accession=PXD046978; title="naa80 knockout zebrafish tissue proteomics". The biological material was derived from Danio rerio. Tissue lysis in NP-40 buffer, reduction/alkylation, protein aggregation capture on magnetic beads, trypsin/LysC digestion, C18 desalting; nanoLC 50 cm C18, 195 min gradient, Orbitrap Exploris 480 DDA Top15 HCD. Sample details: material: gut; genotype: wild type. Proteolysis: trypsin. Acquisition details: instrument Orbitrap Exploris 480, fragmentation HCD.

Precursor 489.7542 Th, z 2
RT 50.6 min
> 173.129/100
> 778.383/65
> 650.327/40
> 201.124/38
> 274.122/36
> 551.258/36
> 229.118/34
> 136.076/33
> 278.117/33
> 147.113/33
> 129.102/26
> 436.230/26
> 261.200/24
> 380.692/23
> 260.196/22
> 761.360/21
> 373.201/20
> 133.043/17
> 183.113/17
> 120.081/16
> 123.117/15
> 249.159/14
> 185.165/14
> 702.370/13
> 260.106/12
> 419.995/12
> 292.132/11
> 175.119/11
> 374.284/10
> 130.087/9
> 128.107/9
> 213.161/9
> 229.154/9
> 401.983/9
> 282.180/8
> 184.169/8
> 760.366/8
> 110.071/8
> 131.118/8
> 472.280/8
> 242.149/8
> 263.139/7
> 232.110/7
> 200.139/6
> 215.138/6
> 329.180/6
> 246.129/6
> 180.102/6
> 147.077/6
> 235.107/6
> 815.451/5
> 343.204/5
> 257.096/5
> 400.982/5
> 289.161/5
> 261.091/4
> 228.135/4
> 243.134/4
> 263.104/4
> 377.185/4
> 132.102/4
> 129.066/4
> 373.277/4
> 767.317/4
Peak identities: y1 +R (175.119); y2 +N (289.161); y3 +F (436.230); y4 +D (551.258); y5 +V (650.327); y6 +Q (778.383); b2 +SI (201.124); b3 +Q (329.180); y6-NH3 (761.360); y6-H2O++ (380.692); b2-H2O (183.113); a2 (173.129); internal-QV-CO (200.139); internal-QV (228.135); internal-DF-CO (235.107); internal-IQ (242.149); internal-DF (263.104); imm. F (120.081)
Sequence: SIQVDFNR, probability 99%
Modifications: none; Molecular formula: C42H67N13O14; Precursor error: +0.8 ppm; Bond coverage: 6 of 7; Protein match: Cytoplasmic aconitate hydratase (aco1, F1QM42); Species: Danio rerio